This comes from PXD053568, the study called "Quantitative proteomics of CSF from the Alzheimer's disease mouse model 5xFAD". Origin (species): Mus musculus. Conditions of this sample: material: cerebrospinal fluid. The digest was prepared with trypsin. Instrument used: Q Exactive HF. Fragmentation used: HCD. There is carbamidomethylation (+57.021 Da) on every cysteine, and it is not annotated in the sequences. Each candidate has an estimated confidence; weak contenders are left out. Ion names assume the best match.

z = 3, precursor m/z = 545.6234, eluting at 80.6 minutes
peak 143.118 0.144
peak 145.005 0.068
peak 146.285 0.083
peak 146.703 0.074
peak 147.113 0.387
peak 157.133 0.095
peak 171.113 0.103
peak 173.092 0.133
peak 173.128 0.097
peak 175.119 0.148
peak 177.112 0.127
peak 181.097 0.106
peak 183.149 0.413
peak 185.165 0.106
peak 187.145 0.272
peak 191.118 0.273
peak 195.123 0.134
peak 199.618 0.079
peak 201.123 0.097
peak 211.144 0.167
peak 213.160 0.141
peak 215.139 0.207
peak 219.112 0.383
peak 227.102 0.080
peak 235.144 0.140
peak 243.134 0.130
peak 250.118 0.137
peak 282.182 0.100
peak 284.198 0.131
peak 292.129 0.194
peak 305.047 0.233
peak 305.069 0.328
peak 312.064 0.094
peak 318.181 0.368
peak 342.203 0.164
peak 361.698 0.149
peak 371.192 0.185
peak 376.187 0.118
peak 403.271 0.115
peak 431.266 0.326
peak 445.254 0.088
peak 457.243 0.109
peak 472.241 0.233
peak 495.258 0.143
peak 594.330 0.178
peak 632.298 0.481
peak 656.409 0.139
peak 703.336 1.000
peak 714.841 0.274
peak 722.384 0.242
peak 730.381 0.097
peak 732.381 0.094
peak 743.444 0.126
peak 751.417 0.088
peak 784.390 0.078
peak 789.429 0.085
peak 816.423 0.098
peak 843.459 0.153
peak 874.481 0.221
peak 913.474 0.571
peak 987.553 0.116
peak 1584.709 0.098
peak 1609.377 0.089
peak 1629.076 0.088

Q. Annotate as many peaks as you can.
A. y1 147.113, a2 191.118, y2-NH3 201.123, b2 219.112, int PLA 282.182, int AVL 284.198, b3 318.181, a4 403.271, b4 431.266, y9^2 457.243, b5 594.330, y6 632.298, y7 703.336, b6 722.384, y8 816.423, y9 913.474

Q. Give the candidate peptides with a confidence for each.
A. {"FAVLYQPLAGNDQAK": "99%"}

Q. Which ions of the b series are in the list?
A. b2, b3, b4, b5 and b6.

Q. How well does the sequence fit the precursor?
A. Using the theoretical m/z of 545.6227, one obtains an error of +1.2 ppm.

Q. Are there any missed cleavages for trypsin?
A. It has none.

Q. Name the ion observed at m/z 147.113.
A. Peak at m/z 147.113, assigned y1: the last residue (K), charge 1+.